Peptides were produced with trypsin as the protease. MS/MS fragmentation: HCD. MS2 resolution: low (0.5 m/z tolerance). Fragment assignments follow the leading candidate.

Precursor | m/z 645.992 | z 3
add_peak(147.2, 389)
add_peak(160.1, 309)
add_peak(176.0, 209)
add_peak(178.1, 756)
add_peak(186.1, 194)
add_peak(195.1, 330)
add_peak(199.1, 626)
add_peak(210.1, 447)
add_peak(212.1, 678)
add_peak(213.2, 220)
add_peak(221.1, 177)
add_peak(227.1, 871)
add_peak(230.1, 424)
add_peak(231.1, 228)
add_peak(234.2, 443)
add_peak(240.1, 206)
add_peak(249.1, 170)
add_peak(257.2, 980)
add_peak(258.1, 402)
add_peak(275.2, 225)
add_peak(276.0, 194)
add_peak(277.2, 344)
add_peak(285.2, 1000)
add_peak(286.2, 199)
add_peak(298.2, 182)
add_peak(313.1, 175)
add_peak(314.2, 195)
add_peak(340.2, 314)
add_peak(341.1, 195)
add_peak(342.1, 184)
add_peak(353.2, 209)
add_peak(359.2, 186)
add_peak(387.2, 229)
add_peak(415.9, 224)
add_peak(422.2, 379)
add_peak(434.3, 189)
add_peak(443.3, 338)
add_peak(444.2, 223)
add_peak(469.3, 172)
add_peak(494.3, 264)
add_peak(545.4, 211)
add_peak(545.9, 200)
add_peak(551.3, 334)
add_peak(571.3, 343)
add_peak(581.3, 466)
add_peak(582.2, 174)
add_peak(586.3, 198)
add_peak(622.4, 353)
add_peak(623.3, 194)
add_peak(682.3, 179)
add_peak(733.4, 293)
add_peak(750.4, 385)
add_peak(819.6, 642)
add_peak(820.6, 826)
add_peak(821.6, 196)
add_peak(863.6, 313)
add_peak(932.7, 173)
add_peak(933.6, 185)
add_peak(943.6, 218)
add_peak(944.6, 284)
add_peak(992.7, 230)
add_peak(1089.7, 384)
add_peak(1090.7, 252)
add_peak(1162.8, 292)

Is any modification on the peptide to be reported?
No, none to report.

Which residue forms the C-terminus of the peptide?
Lysine [K].

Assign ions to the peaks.
y1 +K 147.2
y2 +Q 275.2
y3 +F 422.2
y4 +E 551.3
y5 +A 622.4
y6 +Q 750.4
y7 +L 863.6
y9 +PE 1089.7
y9++ 545.4
b2 +HF 285.2
b8 944.6
y6-NH3 733.4
b5-H2O 581.3
a3 314.2
a2 or y2-H2O 257.2
b5-H2O M+1 582.2
y9 M+1 1090.7

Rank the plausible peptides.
{"HFGKEFTPELQAEFQK": "firm"}